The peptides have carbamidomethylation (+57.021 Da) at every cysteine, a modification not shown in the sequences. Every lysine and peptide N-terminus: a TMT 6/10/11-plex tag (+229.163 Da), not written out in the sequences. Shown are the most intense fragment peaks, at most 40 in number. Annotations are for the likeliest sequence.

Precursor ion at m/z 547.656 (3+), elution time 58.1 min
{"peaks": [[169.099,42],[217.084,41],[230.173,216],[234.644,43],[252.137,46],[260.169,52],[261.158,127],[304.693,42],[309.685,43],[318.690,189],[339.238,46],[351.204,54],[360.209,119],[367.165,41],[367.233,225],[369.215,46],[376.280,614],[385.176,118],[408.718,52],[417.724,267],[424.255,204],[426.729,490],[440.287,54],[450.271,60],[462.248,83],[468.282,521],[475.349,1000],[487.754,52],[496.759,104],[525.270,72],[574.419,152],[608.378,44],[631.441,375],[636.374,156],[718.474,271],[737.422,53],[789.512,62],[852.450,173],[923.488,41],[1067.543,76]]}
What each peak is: 376.28 is y1, 475.35 is y2, 574.42 is y3, 631.44 is y4, 718.47 is y5, 789.51 is y6, 367.23 is b1, 468.28 is b2, 234.64 is b2++, 636.37 is b4, 318.69 is b4++, 737.42 is b5, 369.22 is b5++, 852.45 is b6, 426.73 is b6++, 923.49 is b7, 462.25 is b7++, 1067.54 is b9, 450.27 is b2-H2O, 309.69 is b4-H2O++, 360.21 is b5-H2O++, 417.72 is b6-H2O++, 496.76 is b8-H2O++, 525.27 is b9-H2O++, 339.24 is a1, 440.29 is a2, 608.38 is a4, 169.10 is internal PA, 217.08 is internal TD, 385.18 is internal PATD, 230.17 is whole tag
Top hit: HTPATDASGVVK (confidence 99%)
Modified residues: only the fixed ones; Chemical formula: C66[13C]8H123N17[15N]2O22; Matched intensity: 90%; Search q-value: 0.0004; Measured neutral mass: 1639.946 Da; Specificity: one end was not made by the enzyme; Stretches of unproven order: P3-A4

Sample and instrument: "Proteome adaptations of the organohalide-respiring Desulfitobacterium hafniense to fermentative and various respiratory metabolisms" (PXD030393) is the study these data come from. The sample material stems from Desulfitobacterium hafniense DCB-2. Conditions of this sample: strain: DCB-2; material: cells; extract: OFF-Gel peptide fraction; fraction: 09. Digested with trypsin. Mass spectrometer Orbitrap Fusion Lumos, fragmentation HCD.